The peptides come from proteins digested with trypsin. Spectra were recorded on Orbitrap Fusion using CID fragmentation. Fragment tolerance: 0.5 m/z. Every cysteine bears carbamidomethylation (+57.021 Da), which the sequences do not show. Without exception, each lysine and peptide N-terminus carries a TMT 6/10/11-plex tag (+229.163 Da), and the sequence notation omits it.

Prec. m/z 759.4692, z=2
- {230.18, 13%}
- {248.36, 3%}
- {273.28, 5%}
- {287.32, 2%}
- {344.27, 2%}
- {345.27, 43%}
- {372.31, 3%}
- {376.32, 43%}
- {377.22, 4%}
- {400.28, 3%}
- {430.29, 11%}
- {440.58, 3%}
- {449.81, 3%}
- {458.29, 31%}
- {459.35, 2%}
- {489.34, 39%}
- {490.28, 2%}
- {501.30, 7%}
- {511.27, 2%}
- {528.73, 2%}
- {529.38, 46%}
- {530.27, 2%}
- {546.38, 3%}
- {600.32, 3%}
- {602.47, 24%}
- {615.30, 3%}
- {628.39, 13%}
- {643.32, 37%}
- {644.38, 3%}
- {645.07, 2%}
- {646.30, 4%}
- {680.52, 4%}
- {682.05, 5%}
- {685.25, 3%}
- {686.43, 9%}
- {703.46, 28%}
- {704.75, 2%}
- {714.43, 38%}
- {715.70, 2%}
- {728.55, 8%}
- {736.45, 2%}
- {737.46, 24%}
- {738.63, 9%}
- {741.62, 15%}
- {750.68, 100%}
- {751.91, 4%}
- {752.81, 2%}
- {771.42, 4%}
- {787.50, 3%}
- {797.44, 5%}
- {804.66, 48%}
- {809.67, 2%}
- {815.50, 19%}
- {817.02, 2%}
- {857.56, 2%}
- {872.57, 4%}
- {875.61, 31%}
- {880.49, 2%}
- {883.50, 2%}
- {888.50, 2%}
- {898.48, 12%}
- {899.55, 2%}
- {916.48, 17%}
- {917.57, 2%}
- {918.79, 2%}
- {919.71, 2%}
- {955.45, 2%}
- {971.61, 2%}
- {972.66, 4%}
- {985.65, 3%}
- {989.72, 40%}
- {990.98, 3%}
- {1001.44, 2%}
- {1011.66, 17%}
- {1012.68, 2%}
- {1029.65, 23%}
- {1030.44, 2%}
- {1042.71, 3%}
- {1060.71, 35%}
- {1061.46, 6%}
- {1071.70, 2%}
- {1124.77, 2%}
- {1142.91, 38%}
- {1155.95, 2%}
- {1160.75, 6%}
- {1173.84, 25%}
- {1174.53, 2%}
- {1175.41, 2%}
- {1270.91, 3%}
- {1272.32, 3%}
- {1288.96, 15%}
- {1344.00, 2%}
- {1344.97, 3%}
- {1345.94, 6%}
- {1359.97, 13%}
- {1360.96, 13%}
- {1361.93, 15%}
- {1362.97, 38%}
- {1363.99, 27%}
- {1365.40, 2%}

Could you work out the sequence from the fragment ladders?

With a charge of 2+, the precursor at m/z 759.4692 amounts to 1516.924 Da as a neutral molecule.

y ions read from the C-terminal end; the starting point is water plus a proton (19.018):
y1 376.32: +357.30 = K(+229.16)
y2 489.34: +113.02 = L/I
y3 602.47: +113.13 = L/I
y4 703.46: +100.99 = T
y5 804.66: +101.20 = T
y6 875.61: +70.95 = A
y7 989.72: +114.11 = N
y8 1060.71: +70.99 = A
y9 1173.84: +113.13 = L/I
What remains between the final y ion and the whole peptide (MH+)? 344.09 = D with the terminal +229.16

b series, read from the N-terminus, starting from a proton (1.007):
b1 345.27: +344.26 = D with the terminal +229.16
b2 458.29: +113.02 = L/I
b3 529.38: +71.09 = A
b4 643.32: +113.94 = N
b5 714.43: +71.11 = A
b6 815.50: +101.07 = T
b7 916.48: +100.98 = T
b8 1029.65: +113.17 = L/I
MH+ minus water minus the last b ion: 470.27 = a mass that would fit K(+229.16) + L/I

Match: DLANATTLLK, calculated mass 1516.923 Da. Note that the steps do not separate L from I.

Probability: 99%
Peaks accounted for:
345.27  b1
376.32  y1
377.22  y1 iso1
430.29  a2
458.29  b2
459.35  b2 iso1
489.34  y2
490.28  y2 iso1
501.30  a3
511.27  b3-H2O
529.38  b3
530.27  b3 iso1
602.47  y3
643.32  b4
644.38  b4 iso1
686.43  a5 or y4-NH3
703.46  y4
714.43  b5
750.68  precursor-H2O^2
797.44  b6-H2O
804.66  y5
815.50  b6
857.56  y6-H2O
875.61  y6
898.48  b7-H2O
916.48  b7
917.57  b7 iso1
971.61  y7-H2O
972.66  y7-NH3
989.72  y7
1011.66  b8-H2O
1029.65  b8
1042.71  y8-H2O
1060.71  y8
1124.77  b9-H2O
1173.84  y9